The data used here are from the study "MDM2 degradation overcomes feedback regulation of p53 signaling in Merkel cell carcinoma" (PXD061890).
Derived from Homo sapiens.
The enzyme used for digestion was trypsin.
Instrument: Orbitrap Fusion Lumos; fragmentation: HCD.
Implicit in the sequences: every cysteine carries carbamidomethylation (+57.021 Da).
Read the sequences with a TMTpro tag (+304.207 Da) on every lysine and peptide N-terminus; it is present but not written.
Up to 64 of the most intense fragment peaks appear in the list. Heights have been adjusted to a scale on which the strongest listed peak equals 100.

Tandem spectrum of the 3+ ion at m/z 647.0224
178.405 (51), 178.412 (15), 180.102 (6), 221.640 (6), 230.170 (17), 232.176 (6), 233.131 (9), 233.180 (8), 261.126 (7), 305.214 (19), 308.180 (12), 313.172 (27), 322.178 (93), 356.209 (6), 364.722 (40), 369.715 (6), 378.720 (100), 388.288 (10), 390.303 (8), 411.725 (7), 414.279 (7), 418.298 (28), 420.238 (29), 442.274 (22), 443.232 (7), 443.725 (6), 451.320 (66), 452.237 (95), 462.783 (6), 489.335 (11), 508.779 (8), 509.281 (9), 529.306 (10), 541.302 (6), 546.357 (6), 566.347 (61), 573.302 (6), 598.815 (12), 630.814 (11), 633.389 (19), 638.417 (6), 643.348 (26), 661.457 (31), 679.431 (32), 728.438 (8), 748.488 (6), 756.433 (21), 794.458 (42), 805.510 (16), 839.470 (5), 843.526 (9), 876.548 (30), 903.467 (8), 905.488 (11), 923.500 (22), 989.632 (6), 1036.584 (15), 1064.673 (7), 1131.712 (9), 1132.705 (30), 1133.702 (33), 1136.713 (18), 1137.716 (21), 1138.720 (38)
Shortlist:
1. HSNLM[Oxidation]LEDLDK - secure
Modified residues: oxidation on M5
Molecular formula: C71[13C]14H141N17[15N]4O27S
Explained intensity: 58%
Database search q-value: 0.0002
Protein match: Protein 4.1 (EPB41, P11171)
Position in protein: 663-673
Protein's organism: Homo sapiens
Fragment matches: b1 2+ = 221.640, internal LM[Oxidation]-CO = 233.131, internal LM[Oxidation] = 261.126, cleaved tag = 305.214, b3-H2O 2+ = 313.172, b3 2+ = 322.178, b4-H2O 2+ = 369.715, b4 2+ = 378.720, a1 = 414.279, b1 = 442.274, b5-H2O 2+ = 443.232, b5-NH3 2+ = 443.725, y1 = 451.320, b5 2+ = 452.237, b6 2+ = 508.779, b6 2+ M+1 = 509.281, b2 = 529.306, y2 = 566.347, b7 2+ = 573.302, b8 2+ = 630.814, b3 = 643.348, y3 = 679.431, a4 = 728.438, b4 = 756.433, y4 = 794.458, b5-CH4SO = 839.470, b5 = 903.467, y5-H2O = 905.488, y5 = 923.500, y6 = 1036.584